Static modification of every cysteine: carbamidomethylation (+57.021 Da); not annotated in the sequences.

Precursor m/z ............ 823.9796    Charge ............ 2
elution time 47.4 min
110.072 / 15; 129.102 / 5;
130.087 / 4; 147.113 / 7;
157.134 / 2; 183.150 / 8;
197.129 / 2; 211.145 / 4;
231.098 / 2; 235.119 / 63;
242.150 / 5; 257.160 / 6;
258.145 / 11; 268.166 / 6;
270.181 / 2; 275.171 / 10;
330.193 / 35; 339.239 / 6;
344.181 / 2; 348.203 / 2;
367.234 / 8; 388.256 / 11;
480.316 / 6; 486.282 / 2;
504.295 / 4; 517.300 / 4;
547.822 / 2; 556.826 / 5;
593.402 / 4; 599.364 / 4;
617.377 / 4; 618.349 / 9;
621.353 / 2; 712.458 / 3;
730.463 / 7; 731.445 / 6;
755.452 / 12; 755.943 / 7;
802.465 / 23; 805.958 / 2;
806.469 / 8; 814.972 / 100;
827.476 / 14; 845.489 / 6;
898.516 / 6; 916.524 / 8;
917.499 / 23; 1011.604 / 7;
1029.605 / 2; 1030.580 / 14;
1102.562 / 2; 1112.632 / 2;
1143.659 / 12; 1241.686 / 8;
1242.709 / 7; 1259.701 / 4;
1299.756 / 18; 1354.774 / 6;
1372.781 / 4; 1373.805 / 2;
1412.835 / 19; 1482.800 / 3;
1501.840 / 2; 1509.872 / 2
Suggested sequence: HPIGVLLN[+0.9840]AITELQK
Certainty: 0.99
PTMs: deamidation on N8
Formula: C75H127N19O22
Precursor error: +2.6 ppm
Intensity explained: 92%
Bonds covered: 13 of 14
Source protein: Protein MEMO1 (MEMO1, Q9Y316)
Protein positions: 247-261
Species: Homo sapiens
Order not fixed by the main ion series: G4-V5
Assignments:
110.072: imm. H
129.102: y1-H2O
130.087: y1-NH3
147.113: y1
183.150: int PI-CO
211.145: int PI
231.098: int TE
235.119: b2
242.150: int LQ
257.160: y2-H2O
258.145: y2-NH3
268.166: int PIG
270.181: int IGV
275.171: y2
330.193: b3-H2O
344.181: int ITE
348.203: b3
367.234: int PIGV
388.256: y3
480.316: int PIGVL
486.282: b5-H2O
504.295: b5
517.300: y4
556.826: b11-H2O 2+
593.402: int PIGVLL
599.364: b6-H2O
617.377: b6
618.349: y5
621.353: b12-H2O 2+
712.458: b7-H2O
730.463: b7
755.452: y14 2+
802.465: y7
814.972: parent-H2O 2+
827.476: b8-H2O
845.489: b8
898.516: b9-H2O
916.524: b9
917.499: y8
1011.604: b10-H2O
1029.605: b10
1030.580: y9
1112.632: b11-H2O
1143.659: y10
1241.686: b12-H2O
1259.701: b12
1299.756: y12
1354.774: b13-H2O
1372.781: b13
1412.835: y13
1509.872: y14

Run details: The sample material stems from Homo sapiens. The enzyme used for digestion was trypsin. Dissociation method: HCD.